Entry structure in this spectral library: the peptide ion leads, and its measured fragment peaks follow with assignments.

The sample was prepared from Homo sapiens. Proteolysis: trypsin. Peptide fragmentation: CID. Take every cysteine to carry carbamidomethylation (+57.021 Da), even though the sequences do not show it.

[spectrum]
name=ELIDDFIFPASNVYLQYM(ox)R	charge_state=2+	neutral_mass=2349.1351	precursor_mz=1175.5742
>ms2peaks
110.0634 / 6
120.0825 / 5 <F immonium>
123.0814 / 5
133.0749 / 6
175.1190 / 6 <y(1)>
215.1434 / 9
227.1200 / 3
233.1339 / 3
243.1159 / 3
246.1399 / 5
262.1492 / 4
270.1499 / 3
277.1316 / 4
322.1556 / 4 <y(2)>
344.1429 / 6 <int. IDD>
390.2332 / 4
426.2219 / 4
437.2154 / 5
458.2720 / 4
471.2773 / 11
485.2191 / 10 <y(3)>
491.2207 / 6
497.3181 / 3
515.2911 / 12
533.2156 / 3
551.2764 / 7
568.2577 / 8 <b(5)-H2O>
573.3356 / 3
586.2610 / 12 <b(5)>
602.3002 / 3
604.2922 / 5
613.2811 / 13 <y(4)>
620.2617 / 15
638.2719 / 6
664.3495 / 10
688.3170 / 4
705.3411 / 9 <a(6)>
715.3351 / 15 <b(6)-H2O>
721.3565 / 3
726.3558 / 6 <y(5)>
733.3380 / 61 <b(6)>
779.3800 / 7
790.3432 / 3
808.4758 / 3
818.4195 / 6
828.4310 / 5
846.4261 / 34 <b(7)>
862.3980 / 3
878.4462 / 5
880.4118 / 22
889.4222 / 11 <y(6)>
919.4903 / 3
975.4972 / 4 <b(8)-H2O>
990.7704 / 5
993.4866 / 21 <b(8)>
1042.5320 / 3
1128.5989 / 3
1177.5674 / 29
1188.4791 / 7
1293.6809 / 4
1357.6464 / 100 <y(11)>
1440.6982 / 4
1504.7052 / 23 <y(12)>
1718.6582 / 4
Match probability: 0.99